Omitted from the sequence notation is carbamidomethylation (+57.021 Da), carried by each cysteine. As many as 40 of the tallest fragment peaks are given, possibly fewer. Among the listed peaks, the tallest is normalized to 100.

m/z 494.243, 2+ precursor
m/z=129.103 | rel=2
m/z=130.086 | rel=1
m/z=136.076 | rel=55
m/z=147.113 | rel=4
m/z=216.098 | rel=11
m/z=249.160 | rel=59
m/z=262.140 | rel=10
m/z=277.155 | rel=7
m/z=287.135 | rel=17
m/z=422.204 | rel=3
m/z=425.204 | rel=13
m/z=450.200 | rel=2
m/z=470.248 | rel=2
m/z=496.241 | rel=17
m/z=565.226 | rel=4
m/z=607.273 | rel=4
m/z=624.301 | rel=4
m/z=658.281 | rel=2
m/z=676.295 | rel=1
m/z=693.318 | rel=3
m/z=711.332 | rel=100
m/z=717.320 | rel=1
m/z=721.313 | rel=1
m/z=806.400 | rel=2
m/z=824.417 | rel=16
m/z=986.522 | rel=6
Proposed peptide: YISQAYDK
How sure: confident, 99%
Formula: C45H66N10O15; Theoretical neutral mass: 986.4709 Da; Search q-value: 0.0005; From protein: Heat shock protein 75 kDa, mitochondrial (LOC113508241, A0A7E5X1F1); Neutral mass: 986.471 Da
Identified fragments:
y1-H2O: 129.103
y1-NH3: 130.086
immonium Y: 136.076
y1: 147.113
int(SQ): 216.098
a2: 249.160
y2: 262.140
b2: 277.155
int(SQA): 287.135
y3: 425.204
int(SQAY): 450.200
y4: 496.241
y5-NH3: 607.273
y5: 624.301
y6-H2O: 693.318
y6: 711.332
y7-H2O: 806.400
y7: 824.417

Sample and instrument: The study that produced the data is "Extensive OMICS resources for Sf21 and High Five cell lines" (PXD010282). Species in the dataset: Spodoptera frugiperda and Trichoplusia ni. Enzyme: trypsin. Fragment peaks have been charge-reduced to 1+ wherever their charge could be determined.